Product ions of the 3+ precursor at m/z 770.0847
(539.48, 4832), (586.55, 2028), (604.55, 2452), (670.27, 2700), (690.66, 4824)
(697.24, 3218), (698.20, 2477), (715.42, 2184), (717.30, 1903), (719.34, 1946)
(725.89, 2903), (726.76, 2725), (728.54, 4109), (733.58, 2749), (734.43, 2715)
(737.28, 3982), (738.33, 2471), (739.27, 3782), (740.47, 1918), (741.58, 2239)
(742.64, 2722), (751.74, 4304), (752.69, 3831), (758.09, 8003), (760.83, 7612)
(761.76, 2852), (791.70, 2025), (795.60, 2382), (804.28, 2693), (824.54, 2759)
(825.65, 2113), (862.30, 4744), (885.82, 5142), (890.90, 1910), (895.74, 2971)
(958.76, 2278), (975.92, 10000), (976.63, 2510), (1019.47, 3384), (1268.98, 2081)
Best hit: SPLGKPIEM(ox)AELAGAGIAGVASPR
P(correct): 90%
PTMs: oxidation on M9; Elemental formula: C100H170N28O32S; Calculated monoisotopic mass: 2307.2257 Da; Precursor error: +2.9 ppm; Share of listed intensity explained: 20%; Observed mass: 2307.232 Da
Annotated peaks:
(539.48, 4832) [n/a], (586.55, 2028) [y6+], (604.55, 2452) [n/a], (670.27, 2700) [y15++], (690.66, 4824) [n/a]
(697.24, 3218) [n/a], (698.20, 2477) [n/a], (715.42, 2184) [n/a], (717.30, 1903) [n/a], (719.34, 1946) [n/a]
(725.89, 2903) [n/a], (726.76, 2725) [n/a], (728.54, 4109) [n/a], (733.58, 2749) [n/a], (734.43, 2715) [n/a]
(737.28, 3982) [n/a], (738.33, 2471) [n/a], (739.27, 3782) [n/a], (740.47, 1918) [n/a], (741.58, 2239) [b15++]
(742.64, 2722) [n/a], (751.74, 4304) [n/a], (752.69, 3831) [n/a], (758.09, 8003) [n/a], (760.83, 7612) [n/a]
(761.76, 2852) [n/a], (791.70, 2025) [n/a], (795.60, 2382) [n/a], (804.28, 2693) [n/a], (824.54, 2759) [n/a]
(825.65, 2113) [n/a], (862.30, 4744) [b18++], (885.82, 5142) [n/a], (890.90, 1910) [b19++], (895.74, 2971) [n/a]
(958.76, 2278) [n/a], (975.92, 10000) [b21++], (976.63, 2510) [n/a], (1019.47, 3384) [b22++], (1268.98, 2081) [n/a]

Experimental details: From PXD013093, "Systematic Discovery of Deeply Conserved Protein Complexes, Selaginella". Organism of origin: Selaginella moellendorffii. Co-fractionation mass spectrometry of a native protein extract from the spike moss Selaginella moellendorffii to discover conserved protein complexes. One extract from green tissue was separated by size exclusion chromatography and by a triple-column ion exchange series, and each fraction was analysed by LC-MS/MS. The sample: run type: fraction series; material: green tissue; extract: native protein extract, size exclusion chromatography; fraction: SEC fraction 06. The peptides come from proteins digested with trypsin. Which instrument? Orbitrap Fusion Lumos. Low-resolution MS/MS; allow 0.5 m/z on fragment masses.